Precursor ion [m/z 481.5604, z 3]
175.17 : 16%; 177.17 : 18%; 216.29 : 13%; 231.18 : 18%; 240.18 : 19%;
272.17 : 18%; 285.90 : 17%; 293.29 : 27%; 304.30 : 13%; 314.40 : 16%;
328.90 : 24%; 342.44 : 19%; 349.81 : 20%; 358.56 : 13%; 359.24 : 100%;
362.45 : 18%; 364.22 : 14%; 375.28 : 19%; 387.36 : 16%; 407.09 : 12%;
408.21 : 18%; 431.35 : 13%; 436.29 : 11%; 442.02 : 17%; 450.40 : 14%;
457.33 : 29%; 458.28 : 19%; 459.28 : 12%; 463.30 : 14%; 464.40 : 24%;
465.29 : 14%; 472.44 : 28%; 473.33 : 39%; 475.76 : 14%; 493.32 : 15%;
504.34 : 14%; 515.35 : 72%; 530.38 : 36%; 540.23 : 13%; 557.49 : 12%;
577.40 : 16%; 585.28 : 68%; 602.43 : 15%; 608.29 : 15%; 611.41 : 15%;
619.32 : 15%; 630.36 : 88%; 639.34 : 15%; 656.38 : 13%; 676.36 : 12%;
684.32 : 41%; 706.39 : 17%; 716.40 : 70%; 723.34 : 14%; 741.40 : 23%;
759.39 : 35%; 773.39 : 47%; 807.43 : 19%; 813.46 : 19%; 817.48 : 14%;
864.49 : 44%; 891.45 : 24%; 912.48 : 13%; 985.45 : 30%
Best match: FQH[+57.0215]DVEDGVSPR, 35%; else [+57.0215]-FQHDVEDGVSPR, 35%; else FQHD[+57.0215]VEDGVSPR, 20%
The site of the modification is ambiguous.
Marked peaks (best match): 175.17 y1, 272.17 y2, 293.29 b4^2+, 359.24 y3, 458.28 y4, 475.76 parent-H2O^3+, 493.32 b8^2+, 515.35 y5, 577.40 b10-H2O^2+, 585.28 b4, 630.36 y6, 656.38 a5, 684.32 b5, 759.39 y7, 813.46 b6, 985.45 b8

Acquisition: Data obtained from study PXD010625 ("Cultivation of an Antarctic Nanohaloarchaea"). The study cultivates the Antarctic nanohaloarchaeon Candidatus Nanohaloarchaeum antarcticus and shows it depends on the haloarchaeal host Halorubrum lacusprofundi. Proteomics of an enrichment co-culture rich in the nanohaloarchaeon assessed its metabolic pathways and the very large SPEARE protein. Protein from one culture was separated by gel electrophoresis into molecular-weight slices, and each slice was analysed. Proteins were digested with trypsin. Spectra were acquired on Orbitrap Fusion Lumos. Fragment m/z values are accurate only to about 0.5.